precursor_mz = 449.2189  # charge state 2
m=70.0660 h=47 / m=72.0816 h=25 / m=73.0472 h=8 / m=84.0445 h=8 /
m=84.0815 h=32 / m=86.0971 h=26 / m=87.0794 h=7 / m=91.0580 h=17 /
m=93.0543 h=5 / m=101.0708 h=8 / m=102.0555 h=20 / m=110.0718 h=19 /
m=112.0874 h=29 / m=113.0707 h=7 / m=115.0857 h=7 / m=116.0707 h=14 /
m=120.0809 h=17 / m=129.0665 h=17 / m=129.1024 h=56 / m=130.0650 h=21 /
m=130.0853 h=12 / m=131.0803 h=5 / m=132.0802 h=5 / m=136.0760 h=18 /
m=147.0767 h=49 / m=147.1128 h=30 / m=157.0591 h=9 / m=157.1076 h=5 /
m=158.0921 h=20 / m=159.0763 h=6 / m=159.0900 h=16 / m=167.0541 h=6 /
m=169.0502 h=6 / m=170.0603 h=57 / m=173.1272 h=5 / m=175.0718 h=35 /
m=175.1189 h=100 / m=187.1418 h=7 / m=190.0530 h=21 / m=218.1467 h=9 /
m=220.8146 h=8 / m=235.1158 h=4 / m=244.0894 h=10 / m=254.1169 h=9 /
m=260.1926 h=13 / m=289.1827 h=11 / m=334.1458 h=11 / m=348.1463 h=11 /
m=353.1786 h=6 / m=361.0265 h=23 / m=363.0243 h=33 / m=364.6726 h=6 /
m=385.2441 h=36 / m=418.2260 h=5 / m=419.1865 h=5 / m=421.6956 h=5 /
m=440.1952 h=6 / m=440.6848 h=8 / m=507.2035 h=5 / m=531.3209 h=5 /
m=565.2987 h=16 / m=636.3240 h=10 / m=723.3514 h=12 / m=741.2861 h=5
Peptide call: SSSAFEAAK (99%)
PTMs: none
Formula: C38H60N10O15
Mass error: -0.8 ppm
Share of listed intensity explained: 33%
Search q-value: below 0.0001
Protein: NEDD4-like E3 ubiquitin-protein ligase WWP1 (WWP1, Q9H0M0)
Location: 320-328
Precursor neutral mass: 896.423 Da
Residues the ladder does not order: none
Peak annotations: 84.0445 = Imm-E-H2O; 84.0815 = Imm-K-NH3; 102.0555 = Imm-E; 120.0809 = Imm-F; 129.1024 = y1-H2O; 130.0853 = y1-NH3; 147.0767 = a2; 147.1128 = y1; 157.0591 = b2-H2O; 175.0718 = b2; 218.1467 = y2; 244.0894 = b3-H2O; 289.1827 = y3; 353.1786 = y7-H2O 2+; 418.2260 = y4; 419.1865 = int AFEA; 565.2987 = y5; 636.3240 = y6; 723.3514 = y7

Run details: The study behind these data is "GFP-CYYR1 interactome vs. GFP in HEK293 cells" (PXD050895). Source species: Homo sapiens. The sample: strain: HEK293; material: cell lysate; extract: GFP-Trap affinity pull-down. For digestion, trypsin was used. Spectra were acquired by HCD fragmentation; the instrument was Q Exactive HF-X.